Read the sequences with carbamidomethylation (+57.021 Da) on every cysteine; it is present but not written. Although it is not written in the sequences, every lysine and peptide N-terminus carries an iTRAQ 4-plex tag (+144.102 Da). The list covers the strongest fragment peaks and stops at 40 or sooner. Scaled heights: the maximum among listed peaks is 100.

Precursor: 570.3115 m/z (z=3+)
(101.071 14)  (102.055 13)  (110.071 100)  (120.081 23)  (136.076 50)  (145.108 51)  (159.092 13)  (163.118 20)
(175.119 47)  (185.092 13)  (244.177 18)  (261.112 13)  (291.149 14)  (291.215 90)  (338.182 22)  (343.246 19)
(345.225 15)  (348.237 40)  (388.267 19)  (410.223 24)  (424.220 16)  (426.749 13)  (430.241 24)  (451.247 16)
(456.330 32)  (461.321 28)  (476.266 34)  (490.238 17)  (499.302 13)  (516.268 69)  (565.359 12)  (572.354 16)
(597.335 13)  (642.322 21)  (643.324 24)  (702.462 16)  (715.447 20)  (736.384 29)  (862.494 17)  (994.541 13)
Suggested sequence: GWQPPHCLQIGK 99%
Formula: C72[13C]6H121N21[15N]2O18S; Theoretical neutral mass: 1707.9123 Da; From protein: A disintegrin and metallopeptidase domain 4 (Adam4, Q8CGQ2); Residues: 677-688; Organism: Mus musculus; Neutral mass: 1707.913 Da; Residues the ladder does not order: G1-Q3, P4-H6, L8-Q9
Explained peaks: [(101.07, "immonium Q"), (110.07, "immonium H"), (145.11, "whole tag"), (159.09, "immonium W"), (291.22, "y1"), (348.24, "y2"), (424.22, "b6++"), (461.32, "y3"), (516.27, "b3"), (572.35, "y4-NH3"), (597.34, "y9++"), (702.46, "y5"), (862.49, "y6")]

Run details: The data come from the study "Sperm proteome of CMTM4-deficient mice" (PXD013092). Species: Mus musculus. The sample: material: sperm; itraq mix: Cmtm4 knockout and wild type. Enzyme used for proteolysis: trypsin. Run on Q Exactive.